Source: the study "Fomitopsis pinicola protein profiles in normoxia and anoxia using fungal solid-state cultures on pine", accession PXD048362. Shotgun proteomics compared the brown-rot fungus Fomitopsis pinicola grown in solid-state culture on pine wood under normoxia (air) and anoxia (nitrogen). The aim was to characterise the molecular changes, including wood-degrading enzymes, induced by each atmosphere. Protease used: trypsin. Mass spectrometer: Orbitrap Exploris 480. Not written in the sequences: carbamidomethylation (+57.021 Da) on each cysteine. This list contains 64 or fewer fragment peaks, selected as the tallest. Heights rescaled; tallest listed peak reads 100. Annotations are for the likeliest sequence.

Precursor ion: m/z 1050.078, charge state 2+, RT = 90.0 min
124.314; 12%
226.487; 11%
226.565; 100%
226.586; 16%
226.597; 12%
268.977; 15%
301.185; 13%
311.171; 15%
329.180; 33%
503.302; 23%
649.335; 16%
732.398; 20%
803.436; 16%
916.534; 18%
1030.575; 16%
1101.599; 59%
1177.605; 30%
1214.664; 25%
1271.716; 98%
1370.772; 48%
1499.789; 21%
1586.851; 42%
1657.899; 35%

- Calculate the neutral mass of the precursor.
  Using (m/z − 1.00728) × 2, the mass is 2098.141 Da.

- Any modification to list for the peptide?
  None.

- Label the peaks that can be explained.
  y5 503.302; y7 +TQ 732.398; y8 +A 803.436; y9 +L 916.534; y10 +N 1030.575; y11 +A 1101.599; y12 +I 1214.664; y13 +G 1271.716; y14 +V 1370.772; y15 +E 1499.789; y16 +S 1586.851; y17 +A 1657.899; b4 329.180; b4-18 311.171; a4 301.185

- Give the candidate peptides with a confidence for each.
  1) SLGAIASEVGIANLATQGLGTR (99%)

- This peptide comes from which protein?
  Mitochondrial carrier protein (FOMPIDRAFT_1023356, S8E8D5, Fomitopsis schrenkii), residues 263 to 284.